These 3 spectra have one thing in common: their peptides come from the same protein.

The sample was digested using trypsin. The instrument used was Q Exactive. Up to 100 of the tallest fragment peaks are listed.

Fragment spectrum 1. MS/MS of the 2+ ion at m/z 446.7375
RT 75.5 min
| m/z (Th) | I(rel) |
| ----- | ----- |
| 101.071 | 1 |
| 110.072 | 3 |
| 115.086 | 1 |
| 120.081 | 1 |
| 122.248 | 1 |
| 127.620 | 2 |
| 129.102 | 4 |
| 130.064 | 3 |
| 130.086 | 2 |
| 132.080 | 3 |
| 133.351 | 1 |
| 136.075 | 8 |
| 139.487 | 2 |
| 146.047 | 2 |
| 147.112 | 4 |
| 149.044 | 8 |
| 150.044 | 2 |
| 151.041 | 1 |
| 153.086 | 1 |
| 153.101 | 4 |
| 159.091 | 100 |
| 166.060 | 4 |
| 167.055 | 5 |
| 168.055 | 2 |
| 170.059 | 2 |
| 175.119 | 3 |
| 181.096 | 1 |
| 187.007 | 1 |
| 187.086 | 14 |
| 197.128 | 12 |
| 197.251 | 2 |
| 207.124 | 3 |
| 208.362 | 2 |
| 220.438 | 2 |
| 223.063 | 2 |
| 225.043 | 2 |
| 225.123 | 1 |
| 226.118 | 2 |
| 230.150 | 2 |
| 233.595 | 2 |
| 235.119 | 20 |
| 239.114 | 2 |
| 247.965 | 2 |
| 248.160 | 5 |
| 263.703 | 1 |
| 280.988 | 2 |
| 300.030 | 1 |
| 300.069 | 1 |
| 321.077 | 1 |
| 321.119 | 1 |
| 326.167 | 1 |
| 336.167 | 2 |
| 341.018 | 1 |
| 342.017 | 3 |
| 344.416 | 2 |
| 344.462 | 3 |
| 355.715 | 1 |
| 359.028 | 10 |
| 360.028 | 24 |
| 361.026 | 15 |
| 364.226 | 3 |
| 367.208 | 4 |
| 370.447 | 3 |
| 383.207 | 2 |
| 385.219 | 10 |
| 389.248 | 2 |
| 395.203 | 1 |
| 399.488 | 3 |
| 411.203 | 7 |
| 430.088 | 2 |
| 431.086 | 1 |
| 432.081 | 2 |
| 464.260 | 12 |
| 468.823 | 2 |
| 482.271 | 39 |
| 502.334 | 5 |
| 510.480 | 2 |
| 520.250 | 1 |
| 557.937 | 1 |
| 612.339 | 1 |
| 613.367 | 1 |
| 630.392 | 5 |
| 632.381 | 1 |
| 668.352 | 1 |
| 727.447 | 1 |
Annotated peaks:
  147.11 y1
  248.16 y2
  385.22 y3
  482.27 y4
  668.35 y5
  225.12 b2
  411.20 b3
  129.10 y1-H2O
  130.09 y1-NH3
  230.15 y2-H2O
  367.21 y3-H2O
  464.26 y4-H2O
  326.17 y5-NH3^2
  197.13 a2
  383.21 a3
  207.12 internal-PH-CO
  235.12 internal-PH
  239.11 internal-HT
  336.17 internal-PHT
  101.07 imm(Q)
  110.07 imm(H)
  159.09 imm(W)
Call: (pyro)-QLWPHTK
Probability correct: 0.99

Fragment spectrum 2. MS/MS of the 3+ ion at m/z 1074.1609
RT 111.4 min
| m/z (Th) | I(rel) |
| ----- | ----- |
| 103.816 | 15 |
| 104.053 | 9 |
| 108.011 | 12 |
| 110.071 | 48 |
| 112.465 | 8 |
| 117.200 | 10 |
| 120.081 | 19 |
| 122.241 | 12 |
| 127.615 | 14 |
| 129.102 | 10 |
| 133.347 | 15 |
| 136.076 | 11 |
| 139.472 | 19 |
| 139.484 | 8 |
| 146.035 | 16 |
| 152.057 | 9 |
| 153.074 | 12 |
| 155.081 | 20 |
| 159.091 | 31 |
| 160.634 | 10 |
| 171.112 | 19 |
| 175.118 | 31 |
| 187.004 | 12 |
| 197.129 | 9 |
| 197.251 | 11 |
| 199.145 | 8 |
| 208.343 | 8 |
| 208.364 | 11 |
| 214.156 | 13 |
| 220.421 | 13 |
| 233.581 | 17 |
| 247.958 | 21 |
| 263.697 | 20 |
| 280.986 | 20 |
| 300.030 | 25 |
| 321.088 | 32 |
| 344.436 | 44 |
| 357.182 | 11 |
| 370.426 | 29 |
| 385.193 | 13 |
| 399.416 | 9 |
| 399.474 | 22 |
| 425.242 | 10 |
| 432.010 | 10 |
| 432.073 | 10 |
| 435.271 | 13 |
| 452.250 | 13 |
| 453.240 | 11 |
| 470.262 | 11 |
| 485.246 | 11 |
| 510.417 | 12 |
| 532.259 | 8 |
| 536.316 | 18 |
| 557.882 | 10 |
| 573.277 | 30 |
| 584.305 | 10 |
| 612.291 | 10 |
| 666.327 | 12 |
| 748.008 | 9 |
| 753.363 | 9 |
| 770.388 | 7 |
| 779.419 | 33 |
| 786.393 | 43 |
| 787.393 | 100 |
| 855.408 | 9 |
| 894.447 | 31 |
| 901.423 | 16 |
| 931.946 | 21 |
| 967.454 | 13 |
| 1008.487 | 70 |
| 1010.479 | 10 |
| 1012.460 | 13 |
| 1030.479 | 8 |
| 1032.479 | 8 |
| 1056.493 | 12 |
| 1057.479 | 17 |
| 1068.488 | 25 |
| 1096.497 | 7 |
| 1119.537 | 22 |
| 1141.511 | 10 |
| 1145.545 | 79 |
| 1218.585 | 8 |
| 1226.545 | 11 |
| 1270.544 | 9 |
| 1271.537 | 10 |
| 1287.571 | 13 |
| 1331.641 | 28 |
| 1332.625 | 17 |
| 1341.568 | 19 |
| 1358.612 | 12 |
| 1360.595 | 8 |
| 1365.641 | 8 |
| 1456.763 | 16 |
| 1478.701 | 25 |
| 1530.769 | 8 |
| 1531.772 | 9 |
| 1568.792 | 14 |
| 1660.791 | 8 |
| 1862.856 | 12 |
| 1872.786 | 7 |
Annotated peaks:
  175.12 y1
  435.27 y3
  536.32 y4
  779.42 y6
  894.45 y7
  1008.49 y8
  1145.55 y9
  573.28 y9^2
  1331.64 y10
  666.33 y10^2
  1478.70 y11
  1862.86 y15
  931.95 y15^2
  967.45 y16^2
  1096.50 y18^2
  357.18 b3
  470.26 b4
  770.39 b6
  901.42 b7
  1287.57 b10
  1358.61 b11
  452.25 b4-H2O
  453.24 b4-NH3
  753.36 b6-NH3
  1012.46 b8-NH3
  1141.51 b9-NH3
  1270.54 b10-NH3
  1341.57 b11-NH3
  214.16 a2
  1068.49 precursor-NH3^3
  155.08 internal-PG
  385.19 internal-PGMV
  532.26 internal-PGMVF
  104.05 imm(M)
  110.07 imm(H)
  120.08 imm(F)
  136.08 imm(Y)
  159.09 imm(W)
  1271.54 b10-NH3+i
Call: QLDLYHMQEEAPGMVFWHNDGWTIFR
Probability correct: 0.99

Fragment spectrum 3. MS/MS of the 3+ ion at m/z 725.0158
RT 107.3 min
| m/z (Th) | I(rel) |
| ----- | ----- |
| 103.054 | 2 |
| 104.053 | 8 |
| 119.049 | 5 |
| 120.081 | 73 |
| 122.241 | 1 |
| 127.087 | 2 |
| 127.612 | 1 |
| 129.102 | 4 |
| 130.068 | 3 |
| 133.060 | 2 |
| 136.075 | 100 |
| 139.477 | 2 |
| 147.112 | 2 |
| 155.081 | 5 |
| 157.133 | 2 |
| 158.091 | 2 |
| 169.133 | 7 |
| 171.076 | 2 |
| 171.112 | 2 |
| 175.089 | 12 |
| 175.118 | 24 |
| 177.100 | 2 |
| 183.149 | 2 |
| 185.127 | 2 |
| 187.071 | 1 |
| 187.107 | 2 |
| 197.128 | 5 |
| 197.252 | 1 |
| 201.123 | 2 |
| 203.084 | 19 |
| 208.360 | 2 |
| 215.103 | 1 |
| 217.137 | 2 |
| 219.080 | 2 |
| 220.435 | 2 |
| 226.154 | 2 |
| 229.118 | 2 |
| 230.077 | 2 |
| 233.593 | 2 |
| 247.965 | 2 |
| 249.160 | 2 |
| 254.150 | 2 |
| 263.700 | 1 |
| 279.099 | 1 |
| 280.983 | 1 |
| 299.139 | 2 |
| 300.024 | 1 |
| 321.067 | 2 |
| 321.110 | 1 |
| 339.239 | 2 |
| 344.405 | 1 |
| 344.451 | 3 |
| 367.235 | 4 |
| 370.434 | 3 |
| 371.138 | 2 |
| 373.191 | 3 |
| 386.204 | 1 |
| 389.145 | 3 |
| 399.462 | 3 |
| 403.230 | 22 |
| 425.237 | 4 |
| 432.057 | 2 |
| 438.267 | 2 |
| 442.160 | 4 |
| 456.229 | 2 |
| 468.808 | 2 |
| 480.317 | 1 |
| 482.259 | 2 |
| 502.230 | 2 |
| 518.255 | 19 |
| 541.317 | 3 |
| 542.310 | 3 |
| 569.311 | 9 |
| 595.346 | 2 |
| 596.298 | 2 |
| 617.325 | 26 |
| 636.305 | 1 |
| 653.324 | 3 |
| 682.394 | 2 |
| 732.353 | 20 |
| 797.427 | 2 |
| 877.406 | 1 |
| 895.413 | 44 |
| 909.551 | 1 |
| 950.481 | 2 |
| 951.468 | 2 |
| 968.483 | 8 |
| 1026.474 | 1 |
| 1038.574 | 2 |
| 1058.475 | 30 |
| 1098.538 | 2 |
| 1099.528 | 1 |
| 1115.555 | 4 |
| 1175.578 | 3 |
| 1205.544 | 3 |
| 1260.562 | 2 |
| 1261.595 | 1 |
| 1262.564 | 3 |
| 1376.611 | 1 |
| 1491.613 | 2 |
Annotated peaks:
  175.12 y1
  403.23 y3
  518.26 y4
  617.33 y5
  732.35 y6
  895.41 y7
  1058.48 y8
  1205.54 y9
  1262.56 y10
  1376.61 y11
  203.08 b2
  373.19 b4
  569.31 b6
  682.39 b7
  797.43 b8
  968.48 b10
  1115.56 b11
  158.09 y1-NH3
  386.20 y3-NH3
  877.41 y7-H2O
  950.48 b10-H2O
  951.47 b10-NH3
  1098.54 b11-NH3
  1261.60 b12-NH3
  175.09 a2
  541.32 a6
  127.09 internal-GP-CO
  155.08 internal-GP
  157.13 internal-AI-CO
  169.13 internal-PV-CO
  171.11 internal-IG
  185.13 internal-AI
  187.11 internal-DV-CO
  197.13 internal-PV
  201.12 internal-ID-CO
  215.10 internal-DV
  229.12 internal-ID
  230.08 internal-DN
  254.15 internal-GPV
  279.10 internal-YD
  367.24 internal-IGPV
  425.24 internal-PVID
  442.16 internal-YYD
  596.30 internal-PVIDNG
  104.05 imm(M)
  120.08 imm(F)
  136.08 imm(Y)
Call: MAIGPVIDNGFYYDVDLDR
Probability correct: 0.99

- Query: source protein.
  Threonine--tRNA ligase (thrS, Q8XE27, Escherichia coli).

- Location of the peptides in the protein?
  QLWPHTK (85-91), MAIGPVIDNGFYYDVDLDR (92-110), QLDLYHMQEEAPGMVFWHNDGWTIFR (250-275).

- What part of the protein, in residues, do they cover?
  That is 52 of 642 residues, so 8%.